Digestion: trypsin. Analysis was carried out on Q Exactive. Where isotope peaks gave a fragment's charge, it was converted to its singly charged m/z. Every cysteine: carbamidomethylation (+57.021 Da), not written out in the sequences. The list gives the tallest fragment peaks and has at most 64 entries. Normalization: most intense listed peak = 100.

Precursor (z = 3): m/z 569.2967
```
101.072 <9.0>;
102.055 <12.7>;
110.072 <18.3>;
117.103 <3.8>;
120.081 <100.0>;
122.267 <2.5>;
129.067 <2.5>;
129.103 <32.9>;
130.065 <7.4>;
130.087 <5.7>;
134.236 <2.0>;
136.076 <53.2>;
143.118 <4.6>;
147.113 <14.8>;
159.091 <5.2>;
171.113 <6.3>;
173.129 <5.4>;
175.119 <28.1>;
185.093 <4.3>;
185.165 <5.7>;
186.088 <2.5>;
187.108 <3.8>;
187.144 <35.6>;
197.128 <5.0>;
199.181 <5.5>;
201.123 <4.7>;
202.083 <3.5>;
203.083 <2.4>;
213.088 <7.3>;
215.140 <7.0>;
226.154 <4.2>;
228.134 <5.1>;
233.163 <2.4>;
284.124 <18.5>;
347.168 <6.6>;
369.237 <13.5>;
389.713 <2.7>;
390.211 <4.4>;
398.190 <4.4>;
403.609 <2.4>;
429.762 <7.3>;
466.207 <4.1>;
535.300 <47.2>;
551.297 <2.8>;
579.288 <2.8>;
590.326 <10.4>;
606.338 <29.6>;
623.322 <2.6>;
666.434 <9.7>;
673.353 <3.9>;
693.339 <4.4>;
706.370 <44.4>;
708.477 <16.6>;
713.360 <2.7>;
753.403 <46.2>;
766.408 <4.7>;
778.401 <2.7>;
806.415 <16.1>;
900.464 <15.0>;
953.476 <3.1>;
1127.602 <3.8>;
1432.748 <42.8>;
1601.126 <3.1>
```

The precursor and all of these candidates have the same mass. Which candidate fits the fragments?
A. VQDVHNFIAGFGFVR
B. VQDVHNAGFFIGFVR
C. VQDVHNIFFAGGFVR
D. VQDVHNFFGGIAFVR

Option C: VQDVHNIFFAGGFVR. Tally of matched b and y ions: 8 for A, 6 for B, 12 for C and 6 for D.

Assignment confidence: 0.99
Peak labels:
  175.119 y_1
  535.300 y_5
  606.338 y_6
  753.403 y_7
  900.464 y_8
  1127.602 y_10
  228.134 b_2
  579.288 b_5
  693.339 b_6
  347.168 b_6^2
  806.415 b_7
  953.476 b_8
  129.067 AG internal
  186.088 AGG internal
  466.207 DVHN internal
  101.072 Imm-Q
  110.072 Imm-H
  120.081 Imm-F